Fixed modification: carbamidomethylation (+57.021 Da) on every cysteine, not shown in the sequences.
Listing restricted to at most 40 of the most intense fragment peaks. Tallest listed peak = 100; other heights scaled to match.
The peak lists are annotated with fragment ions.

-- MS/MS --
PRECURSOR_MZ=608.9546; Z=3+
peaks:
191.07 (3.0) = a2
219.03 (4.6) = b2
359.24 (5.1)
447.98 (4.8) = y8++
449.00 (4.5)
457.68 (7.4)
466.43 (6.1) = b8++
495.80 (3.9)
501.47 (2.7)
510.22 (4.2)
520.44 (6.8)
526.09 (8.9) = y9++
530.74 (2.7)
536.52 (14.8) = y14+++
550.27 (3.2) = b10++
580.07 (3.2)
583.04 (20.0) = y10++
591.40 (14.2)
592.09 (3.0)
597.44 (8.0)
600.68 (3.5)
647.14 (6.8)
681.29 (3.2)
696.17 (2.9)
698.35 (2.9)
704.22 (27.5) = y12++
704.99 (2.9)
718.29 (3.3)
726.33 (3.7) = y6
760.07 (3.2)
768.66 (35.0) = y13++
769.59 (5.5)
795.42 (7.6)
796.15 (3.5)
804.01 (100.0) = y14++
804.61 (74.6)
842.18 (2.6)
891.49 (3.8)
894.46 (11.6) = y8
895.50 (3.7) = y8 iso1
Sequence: SMAENQNRPASSMFVR [99%]
Precursor mass error: +0.7 ppm | Matched intensity: 56% | Observed mass: 1823.842 Da

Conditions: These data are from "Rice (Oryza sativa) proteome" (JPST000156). Biological source: Oryza sativa. The proteins had been digested by trypsin. Acquisition instrument: LTQ Orbitrap. Expect fragment mass errors of up to 0.5 m/z.